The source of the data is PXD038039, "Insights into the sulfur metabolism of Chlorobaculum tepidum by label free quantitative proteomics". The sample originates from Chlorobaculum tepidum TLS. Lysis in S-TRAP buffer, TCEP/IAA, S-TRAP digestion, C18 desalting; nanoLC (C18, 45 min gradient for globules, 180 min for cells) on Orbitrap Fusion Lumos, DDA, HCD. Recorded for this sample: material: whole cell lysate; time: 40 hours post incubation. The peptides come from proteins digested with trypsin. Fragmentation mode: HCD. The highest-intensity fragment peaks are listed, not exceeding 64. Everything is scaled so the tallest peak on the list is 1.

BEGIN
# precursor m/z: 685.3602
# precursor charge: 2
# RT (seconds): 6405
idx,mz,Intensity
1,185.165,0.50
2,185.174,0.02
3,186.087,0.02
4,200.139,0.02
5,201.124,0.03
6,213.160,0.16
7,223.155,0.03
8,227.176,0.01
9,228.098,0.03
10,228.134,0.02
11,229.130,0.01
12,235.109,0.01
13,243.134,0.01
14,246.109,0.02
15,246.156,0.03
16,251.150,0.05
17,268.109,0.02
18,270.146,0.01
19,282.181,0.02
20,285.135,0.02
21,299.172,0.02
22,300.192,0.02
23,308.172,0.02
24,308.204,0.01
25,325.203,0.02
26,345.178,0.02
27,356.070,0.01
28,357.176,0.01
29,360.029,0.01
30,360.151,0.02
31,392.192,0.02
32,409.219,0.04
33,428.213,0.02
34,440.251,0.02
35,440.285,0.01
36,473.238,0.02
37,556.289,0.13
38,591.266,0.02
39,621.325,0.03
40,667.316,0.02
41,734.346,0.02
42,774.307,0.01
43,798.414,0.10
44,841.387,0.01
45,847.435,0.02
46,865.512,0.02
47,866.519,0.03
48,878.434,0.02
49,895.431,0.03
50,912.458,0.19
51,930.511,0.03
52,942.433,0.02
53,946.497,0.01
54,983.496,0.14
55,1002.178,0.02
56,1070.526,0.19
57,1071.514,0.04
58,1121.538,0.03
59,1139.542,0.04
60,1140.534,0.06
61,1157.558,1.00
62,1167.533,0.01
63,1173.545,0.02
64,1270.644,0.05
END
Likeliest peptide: VISSANIEFYAR
Estimated confidence: 99%
PTMs: none
Elemental formula: C62H96N16O19
Calculated monoisotopic mass: 1368.7038 Da
Mass error: +1.5 ppm
Matched intensity: 81%
Bonds covered: 9 of 11
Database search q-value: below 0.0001
Protein match: Replicative DNA helicase (dnaB, Q8KFW5)
Observed mass: 1368.706 Da
Peaks accounted for:
m/z 185.165: a2+
m/z 186.087: int(AN)
m/z 200.139: int(NI-CO)
m/z 201.124: int(IS)
m/z 213.160: b2+
m/z 228.098: int(SSA-H2O)
m/z 228.134: int(NI)
m/z 229.130: y2-NH3+
m/z 235.109: int(YA)
m/z 243.134: int(IE)
m/z 246.109: int(SSA)
m/z 246.156: y2+
m/z 282.181: b3-H2O+
m/z 300.192: b3+
m/z 357.176: int(NIE)
m/z 360.151: int(SSAN)
m/z 392.192: y3-NH3+
m/z 409.219: y3+
m/z 440.251: b5-H2O+
m/z 556.289: y4+
m/z 667.316: y5-H2O+
m/z 798.414: y6+
m/z 895.431: y7-NH3+
m/z 912.458: y7+
m/z 983.496: y8+
m/z 1070.526: y9+
m/z 1139.542: y10-H2O+
m/z 1140.534: y10-NH3+
m/z 1157.558: y10+
m/z 1270.644: y11+
Apparently also in the isolation window: GIQETM[Oxidation]QDLYR (2+, m/z 685.32): b3+ 299.172, b4+ 428.213, y6+ 841.387, y7+ 942.433